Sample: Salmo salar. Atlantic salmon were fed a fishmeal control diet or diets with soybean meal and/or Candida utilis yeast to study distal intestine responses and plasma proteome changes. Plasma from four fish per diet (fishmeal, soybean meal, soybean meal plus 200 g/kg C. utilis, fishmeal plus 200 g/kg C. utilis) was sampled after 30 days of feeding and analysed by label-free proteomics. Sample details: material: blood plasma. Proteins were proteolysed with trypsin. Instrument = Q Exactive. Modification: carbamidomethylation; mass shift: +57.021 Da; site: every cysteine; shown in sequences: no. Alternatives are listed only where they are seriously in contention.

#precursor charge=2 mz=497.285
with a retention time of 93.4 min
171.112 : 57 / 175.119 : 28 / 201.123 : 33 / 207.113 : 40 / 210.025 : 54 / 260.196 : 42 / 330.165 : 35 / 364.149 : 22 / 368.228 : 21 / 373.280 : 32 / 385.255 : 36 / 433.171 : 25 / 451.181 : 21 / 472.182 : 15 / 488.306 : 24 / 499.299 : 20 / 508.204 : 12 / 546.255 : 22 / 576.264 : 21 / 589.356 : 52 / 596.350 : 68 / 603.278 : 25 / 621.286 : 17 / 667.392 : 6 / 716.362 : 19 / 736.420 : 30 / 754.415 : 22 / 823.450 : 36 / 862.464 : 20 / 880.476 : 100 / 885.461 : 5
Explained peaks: 260.20 (y2 +LK), 373.28 (y3 +L), 488.31 (y4 +D), 589.36 (y5 +T), 736.42 (y6 +F), 823.45 (y7 +S), 880.48 (y8 +G), 171.11 (b2 +LG), 621.29 (b6), 862.46 (y8-H2O), 603.28 (b6-H2O), 716.36 (b7-H2O), 330.17 (internal-TDL), 364.15 (internal-FTD), 451.18 (internal-SFTD)
Sequence: LGSFTDLLK, 99%
Mods: none | Elemental formula: C46H76N10O14 | Calculated mass: 992.5542 Da | Cleavages seen: 7 of 8 | Precursor neutral mass: 992.555 Da | Residues the ladder does not order: L8-K9